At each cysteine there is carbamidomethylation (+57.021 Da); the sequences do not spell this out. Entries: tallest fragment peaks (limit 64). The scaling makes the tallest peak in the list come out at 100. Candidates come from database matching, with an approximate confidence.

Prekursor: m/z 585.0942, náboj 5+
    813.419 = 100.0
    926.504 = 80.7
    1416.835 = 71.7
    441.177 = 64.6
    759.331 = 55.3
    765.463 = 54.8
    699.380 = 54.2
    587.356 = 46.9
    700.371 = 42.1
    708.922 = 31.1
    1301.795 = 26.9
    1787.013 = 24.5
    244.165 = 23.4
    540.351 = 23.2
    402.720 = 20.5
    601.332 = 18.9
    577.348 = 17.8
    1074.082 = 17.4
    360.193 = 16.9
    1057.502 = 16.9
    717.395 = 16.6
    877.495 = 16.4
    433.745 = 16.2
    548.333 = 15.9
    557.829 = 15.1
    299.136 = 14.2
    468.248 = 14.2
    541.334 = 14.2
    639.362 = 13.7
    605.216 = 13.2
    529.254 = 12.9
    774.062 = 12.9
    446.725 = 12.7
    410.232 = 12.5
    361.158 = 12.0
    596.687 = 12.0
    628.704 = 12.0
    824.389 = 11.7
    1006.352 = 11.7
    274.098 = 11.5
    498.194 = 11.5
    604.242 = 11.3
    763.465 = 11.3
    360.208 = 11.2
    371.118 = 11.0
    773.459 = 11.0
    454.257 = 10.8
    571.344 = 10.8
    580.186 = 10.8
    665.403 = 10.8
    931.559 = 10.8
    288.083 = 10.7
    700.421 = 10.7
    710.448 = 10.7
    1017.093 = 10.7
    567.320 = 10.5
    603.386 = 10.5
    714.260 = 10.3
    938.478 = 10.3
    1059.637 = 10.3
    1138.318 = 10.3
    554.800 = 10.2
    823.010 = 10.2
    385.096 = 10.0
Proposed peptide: NYYYGDDDEGSIIDPSRPKPVPAKPK
Match confidence: good, 90%
Runners-up: nothing close
Mods: none | Molecular formula: C131H197N33O43 | Error: +3.5 ppm | Explained intensity: 28% | Bonds covered: 10 of 25 | Measured neutral mass: 2920.435 Da | Order not fixed by the main ion series: N1-Y3, G5-D8, E9-G10, P15-V21, P22-K24, P25-K26
What each peak is:
y2	244.165
y5	540.351
y12	1301.795
y13	1416.835
y13++	708.922
y14++	765.463
y15+++	548.333
y16+++	577.348
y18+++	639.362
b3	441.177
b4	604.242
b8	1006.352
internal GDD	288.083

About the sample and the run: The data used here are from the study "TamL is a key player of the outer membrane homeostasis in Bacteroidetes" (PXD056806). The sample is from Flavobacterium johnsoniae. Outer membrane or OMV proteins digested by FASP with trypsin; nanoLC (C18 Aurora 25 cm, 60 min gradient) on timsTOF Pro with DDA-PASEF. The sample: medium: CYE medium. Digest: trypsin. Analysis was carried out on timsTOF Pro.